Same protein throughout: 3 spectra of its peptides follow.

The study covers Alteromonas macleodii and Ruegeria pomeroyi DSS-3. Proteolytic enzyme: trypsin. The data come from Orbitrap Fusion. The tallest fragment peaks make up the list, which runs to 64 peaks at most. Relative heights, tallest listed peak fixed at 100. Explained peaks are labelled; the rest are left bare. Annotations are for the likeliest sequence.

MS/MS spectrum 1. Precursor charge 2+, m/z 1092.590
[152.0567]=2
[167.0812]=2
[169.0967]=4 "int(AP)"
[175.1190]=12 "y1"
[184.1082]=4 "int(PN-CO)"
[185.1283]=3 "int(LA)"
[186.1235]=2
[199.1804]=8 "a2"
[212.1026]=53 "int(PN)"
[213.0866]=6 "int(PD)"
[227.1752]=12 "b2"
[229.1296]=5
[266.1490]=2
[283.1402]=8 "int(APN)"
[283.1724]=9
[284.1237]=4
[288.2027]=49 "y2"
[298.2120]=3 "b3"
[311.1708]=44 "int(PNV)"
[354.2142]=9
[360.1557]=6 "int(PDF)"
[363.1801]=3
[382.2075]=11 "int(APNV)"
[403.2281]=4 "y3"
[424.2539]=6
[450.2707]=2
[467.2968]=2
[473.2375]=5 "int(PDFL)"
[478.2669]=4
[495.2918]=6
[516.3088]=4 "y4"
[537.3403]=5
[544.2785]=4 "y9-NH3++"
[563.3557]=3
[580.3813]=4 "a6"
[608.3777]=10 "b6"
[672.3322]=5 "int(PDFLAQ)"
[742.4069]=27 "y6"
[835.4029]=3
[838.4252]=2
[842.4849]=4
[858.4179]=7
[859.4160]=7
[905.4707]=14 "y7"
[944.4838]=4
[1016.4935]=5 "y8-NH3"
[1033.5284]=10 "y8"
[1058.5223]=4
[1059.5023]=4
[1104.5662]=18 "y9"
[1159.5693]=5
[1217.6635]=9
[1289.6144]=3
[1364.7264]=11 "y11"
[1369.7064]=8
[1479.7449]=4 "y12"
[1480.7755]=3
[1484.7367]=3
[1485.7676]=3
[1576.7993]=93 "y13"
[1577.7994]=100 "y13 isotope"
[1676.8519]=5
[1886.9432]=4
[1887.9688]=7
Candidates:
* LLAPNVPDFLAQYPEIDIR - 99%

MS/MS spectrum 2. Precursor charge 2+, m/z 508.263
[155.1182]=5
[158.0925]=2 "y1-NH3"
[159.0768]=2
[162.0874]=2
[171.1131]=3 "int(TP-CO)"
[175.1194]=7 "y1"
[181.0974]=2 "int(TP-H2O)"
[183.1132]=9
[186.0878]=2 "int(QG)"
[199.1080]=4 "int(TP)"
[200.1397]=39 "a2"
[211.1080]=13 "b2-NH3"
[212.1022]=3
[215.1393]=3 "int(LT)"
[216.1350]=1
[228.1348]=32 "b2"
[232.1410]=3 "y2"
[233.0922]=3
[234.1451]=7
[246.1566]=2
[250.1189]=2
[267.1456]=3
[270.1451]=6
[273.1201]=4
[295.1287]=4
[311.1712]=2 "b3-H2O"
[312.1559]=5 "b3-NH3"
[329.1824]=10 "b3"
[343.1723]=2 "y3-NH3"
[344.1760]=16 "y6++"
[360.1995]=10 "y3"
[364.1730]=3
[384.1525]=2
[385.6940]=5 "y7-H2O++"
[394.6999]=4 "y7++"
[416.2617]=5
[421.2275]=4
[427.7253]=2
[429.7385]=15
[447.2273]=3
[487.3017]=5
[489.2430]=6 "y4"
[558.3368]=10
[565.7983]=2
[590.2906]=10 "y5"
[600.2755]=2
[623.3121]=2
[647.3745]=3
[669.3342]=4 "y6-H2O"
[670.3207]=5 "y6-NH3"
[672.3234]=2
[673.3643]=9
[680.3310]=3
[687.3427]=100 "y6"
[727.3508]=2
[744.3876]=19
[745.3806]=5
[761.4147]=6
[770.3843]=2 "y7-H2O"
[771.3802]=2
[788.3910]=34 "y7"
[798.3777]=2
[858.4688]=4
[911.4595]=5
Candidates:
* NLTPTEQGR - 99%
Looks chimeric with: SGQADAAGIAR, charge 2, m/z 508.76; its peaks: y2 246.1566, b3 273.1201, y4 416.2617, y5 487.3017, y6 558.3368, y7 673.3643

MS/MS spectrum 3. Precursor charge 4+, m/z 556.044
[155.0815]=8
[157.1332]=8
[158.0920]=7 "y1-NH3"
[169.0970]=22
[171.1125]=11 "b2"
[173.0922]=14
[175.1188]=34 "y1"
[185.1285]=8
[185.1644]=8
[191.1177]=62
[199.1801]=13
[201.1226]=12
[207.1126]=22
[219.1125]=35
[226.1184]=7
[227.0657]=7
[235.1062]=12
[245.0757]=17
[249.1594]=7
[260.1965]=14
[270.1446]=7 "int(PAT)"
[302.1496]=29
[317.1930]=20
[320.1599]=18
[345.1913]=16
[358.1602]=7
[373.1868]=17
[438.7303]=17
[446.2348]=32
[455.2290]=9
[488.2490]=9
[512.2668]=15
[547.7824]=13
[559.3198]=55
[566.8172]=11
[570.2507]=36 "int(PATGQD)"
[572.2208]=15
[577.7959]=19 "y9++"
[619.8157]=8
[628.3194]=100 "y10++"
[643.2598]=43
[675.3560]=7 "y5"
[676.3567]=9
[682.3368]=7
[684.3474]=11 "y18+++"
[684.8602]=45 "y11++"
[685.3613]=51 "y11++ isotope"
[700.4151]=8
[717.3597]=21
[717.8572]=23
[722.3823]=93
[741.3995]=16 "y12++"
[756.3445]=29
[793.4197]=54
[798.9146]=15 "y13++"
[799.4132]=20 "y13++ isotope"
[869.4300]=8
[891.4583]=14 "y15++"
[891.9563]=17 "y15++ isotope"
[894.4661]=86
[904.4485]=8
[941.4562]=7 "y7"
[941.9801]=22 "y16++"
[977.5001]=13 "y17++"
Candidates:
* GLPATGQDLITGRHEC(+57.02)LNLR - 99%

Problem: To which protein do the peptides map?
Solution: Transcriptional regulator, LysR family (SPO0870, Q5LV32, Ruegeria pomeroyi).

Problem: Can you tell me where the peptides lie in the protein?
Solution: NLTPTEQGR (55-63), LLAPNVPDFLAQYPEIDIR (106-124), GLPATGQDLITGRHECLNLR (176-195).

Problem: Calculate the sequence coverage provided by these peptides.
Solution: The peptides include 48 of the 307 residues of the protein (16%).